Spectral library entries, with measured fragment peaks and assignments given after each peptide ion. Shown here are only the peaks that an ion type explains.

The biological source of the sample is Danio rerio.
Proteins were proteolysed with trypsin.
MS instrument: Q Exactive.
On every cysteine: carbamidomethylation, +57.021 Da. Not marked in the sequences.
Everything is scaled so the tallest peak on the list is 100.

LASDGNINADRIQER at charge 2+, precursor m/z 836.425
[157.133,4%] a2
[175.119,24%] y1
[185.128,5%] b2
[244.165,4%] a3
[299.171,2%] internal INA
[432.217,4%] y3
[541.224,4%] b6-NH3
[545.304,7%] y4
[558.250,3%] b6
[606.308,3%] y10-NH3++
[634.822,3%] y11-NH3++
[643.333,100%] y11++
[671.331,3%] b7
[684.376,4%] y5-NH3
[701.405,13%] y5
[744.361,3%] y13++
[779.880,3%] y14++
[799.402,4%] y6-NH3
[827.419,13%] precursor-H2O++
[827.913,20%] precursor-NH3++
[870.437,4%] y7-NH3
[984.484,15%] y8-NH3
[1211.606,2%] y10-NH3
[1469.727,3%] a14
[1470.693,4%] y13-NH3
[1497.729,6%] b14
P(correct): 99%

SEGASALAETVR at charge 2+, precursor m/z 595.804
[84.045,19%] Imm-E-H2O
[86.097,100%] Imm-L/I
[102.055,17%] Imm-E
[173.128,17%] internal TV-CO
[175.119,45%] y1
[189.087,67%] a2
[201.123,20%] internal TV
[217.081,62%] b2
[274.102,71%] b3
[375.234,23%] y3
[504.276,18%] y4
[575.313,62%] y5
[688.397,62%] y6
[759.435,47%] y7
[846.465,86%] y8
[917.503,17%] y9
[974.524,81%] y10
P(correct): 99%

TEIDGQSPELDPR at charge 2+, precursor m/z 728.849
[175.119,19%] y1
[203.102,19%] a2
[231.097,31%] b2
[272.171,100%] y2
[726.377,13%] y6
[998.493,7%] y9
[1113.515,9%] y10
P(correct): 99%

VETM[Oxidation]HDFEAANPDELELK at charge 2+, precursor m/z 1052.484
[147.113,35%] y1
[213.087,47%] internal PD
[243.132,25%] internal EL
[260.196,74%] y2
[342.129,64%] internal PDE
[371.231,30%] y3-H2O
[389.240,29%] y3
[502.326,30%] y4
[584.259,35%] internal PDELE
[631.368,43%] y5
[729.290,39%] b6
[812.361,25%] b7-CH4SO
[843.447,100%] y7
[876.357,34%] b7
[957.495,40%] y8
[1005.402,37%] b8
[1020.485,50%] precursor-CH4SO++
[1028.526,48%] y9
[1076.436,37%] b9
[1099.567,45%] y10
[1147.485,38%] b10
[1197.520,51%] b11-CH4SO
[1228.616,37%] y11
[1261.513,89%] b11
[1490.702,34%] y13
P(correct): 99%